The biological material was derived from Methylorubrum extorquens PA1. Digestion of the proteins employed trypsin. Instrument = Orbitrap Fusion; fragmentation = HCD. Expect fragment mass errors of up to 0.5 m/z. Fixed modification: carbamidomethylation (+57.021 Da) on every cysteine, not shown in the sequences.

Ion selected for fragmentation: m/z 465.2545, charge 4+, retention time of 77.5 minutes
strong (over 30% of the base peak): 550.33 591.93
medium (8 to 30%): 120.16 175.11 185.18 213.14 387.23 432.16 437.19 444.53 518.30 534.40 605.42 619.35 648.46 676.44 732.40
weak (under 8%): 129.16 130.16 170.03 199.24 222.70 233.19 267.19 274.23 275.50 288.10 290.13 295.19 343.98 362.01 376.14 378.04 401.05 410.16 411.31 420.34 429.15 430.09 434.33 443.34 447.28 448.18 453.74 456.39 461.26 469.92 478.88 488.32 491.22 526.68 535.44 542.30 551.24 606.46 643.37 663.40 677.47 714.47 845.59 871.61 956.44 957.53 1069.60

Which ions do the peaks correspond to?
{"y1 +R": 175.11, "y2 +V": 274.23, "y3 +L": 387.23, "y4 +F": 534.40, "y5 +A": 605.42, "y6 +A": 676.44, "b4": 410.16, "b9": 956.44, "b10 +L": 1069.60, "b11^2+ +I": 591.93, "F immonium": 120.16, "y5 13C": 606.46, "y6 13C": 677.47, "b9 13C": 957.53}

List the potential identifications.
SGQHPYNTALIAAFLVR
Match confidence: 0.99

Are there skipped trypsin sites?
There are none.

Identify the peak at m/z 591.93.
m/z 591.93 corresponds to b11^2+, i.e. the first 11 residues (SGQHPYNTALI), charge 2+.

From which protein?
Iron ABC transporter substrate-binding protein (BK022_05470, A0A1S1PBS0), residues 159 to 175; number of other genes with the same peptide: 1.

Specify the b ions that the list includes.
b4, b9, b10 and b11.